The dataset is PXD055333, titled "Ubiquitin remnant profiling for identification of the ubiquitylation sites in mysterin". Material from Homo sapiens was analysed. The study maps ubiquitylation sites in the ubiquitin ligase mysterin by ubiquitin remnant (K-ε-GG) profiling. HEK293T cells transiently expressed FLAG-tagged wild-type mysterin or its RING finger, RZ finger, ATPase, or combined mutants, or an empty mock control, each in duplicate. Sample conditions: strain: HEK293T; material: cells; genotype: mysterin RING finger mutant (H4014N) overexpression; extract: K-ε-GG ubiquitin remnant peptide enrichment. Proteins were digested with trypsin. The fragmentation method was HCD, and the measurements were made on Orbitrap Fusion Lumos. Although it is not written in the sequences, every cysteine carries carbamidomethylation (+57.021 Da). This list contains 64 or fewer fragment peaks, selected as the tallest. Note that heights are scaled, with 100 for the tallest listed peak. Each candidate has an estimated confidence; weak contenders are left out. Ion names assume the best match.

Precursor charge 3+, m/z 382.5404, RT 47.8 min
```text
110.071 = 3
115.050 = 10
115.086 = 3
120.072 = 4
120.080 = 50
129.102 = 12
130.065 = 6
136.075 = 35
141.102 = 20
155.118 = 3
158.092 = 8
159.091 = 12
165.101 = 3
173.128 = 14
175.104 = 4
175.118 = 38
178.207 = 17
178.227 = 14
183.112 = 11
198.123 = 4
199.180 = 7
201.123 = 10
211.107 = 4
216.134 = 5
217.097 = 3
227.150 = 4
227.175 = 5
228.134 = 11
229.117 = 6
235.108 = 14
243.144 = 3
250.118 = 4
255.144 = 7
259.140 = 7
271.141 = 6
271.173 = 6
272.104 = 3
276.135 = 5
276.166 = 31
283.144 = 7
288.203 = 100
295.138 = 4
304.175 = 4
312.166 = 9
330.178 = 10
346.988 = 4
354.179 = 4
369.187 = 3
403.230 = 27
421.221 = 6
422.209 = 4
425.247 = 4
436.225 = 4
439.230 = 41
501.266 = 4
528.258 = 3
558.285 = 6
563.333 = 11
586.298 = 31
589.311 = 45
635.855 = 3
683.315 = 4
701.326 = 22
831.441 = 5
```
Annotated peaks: 175.118 y1, 288.203 y2, 403.230 y3, 589.311 y4, 831.441 y5, 228.134 b2, 158.092 y1-NH3, 271.173 y2-NH3, 211.107 b2-NH3, 159.091 Imm-W
Proposed sequence: LNSK(+114.04)WDLR
Reliability: 0.99
Modified residues: a diglycine remnant of ubiquitin on K4; Monoisotopic mass: 1144.5989 Da; Matched intensity: 33%; Observed mass: 1144.599 Da; Order not shown by the fragments: L1-N2